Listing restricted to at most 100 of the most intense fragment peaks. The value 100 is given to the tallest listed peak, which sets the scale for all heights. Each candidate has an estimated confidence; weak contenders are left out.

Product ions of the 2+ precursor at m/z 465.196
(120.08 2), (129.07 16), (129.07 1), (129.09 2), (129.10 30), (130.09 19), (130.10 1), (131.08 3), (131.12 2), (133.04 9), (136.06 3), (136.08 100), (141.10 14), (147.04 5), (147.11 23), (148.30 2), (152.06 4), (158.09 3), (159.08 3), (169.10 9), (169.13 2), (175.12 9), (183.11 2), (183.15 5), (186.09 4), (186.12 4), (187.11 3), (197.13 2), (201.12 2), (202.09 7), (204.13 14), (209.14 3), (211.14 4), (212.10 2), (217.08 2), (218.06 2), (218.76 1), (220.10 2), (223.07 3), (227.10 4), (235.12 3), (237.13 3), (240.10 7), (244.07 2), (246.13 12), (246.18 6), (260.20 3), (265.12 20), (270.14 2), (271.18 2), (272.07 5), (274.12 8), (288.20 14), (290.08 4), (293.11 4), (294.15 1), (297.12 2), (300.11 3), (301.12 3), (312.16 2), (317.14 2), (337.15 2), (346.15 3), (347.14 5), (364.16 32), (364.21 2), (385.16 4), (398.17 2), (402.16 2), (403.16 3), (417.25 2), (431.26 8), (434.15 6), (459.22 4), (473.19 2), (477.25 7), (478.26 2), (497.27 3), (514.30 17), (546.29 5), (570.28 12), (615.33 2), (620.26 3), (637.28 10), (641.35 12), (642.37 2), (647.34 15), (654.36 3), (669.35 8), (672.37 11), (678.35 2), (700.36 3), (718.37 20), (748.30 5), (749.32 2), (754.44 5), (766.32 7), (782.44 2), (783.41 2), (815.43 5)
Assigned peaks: y1 147.11, y2 204.13, y3 364.16, y4 477.25, y5 637.28, y6 766.32, b2 293.11, y1-H2O 129.10, y1-NH3 130.09, y2-H2O 186.12, y2-NH3 187.11, y3-H2O 346.15, y3-NH3 347.14, y5-NH3 620.26, y6-H2O 748.30, a2 265.12, internal-EC(+57.02)L 403.16, internal-C(+57.02)LC(+57.02) 434.15, Imm-C(cam) 133.04, Imm-Y 136.08
Proposed peptide: YEC(+57.02)LC(+57.02)GK (confident, 99%)
Formula: C38H60N10O13S2
Monoisotopic mass: 928.3783 Da
Matched intensity: 45%
Bonds covered: 6 of 6
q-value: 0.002
Source protein: DNA-directed RNA polymerase subunit beta' (rpoC, B4EYU8)
Residues: 68-74
Peptide ends: one end was not made by the enzyme
Residues whose order the peaks leave open: none

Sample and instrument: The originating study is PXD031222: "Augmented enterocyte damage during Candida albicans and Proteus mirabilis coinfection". Species in the dataset: Candida albicans and Proteus mirabilis HI4320. Experimental condition: strain: HI4320; medium: KBM cell culture medium; treatment: none (unconditioned medium); time: 5 h. enzyme=trypsin. Instrument for these spectra: Q Exactive HF.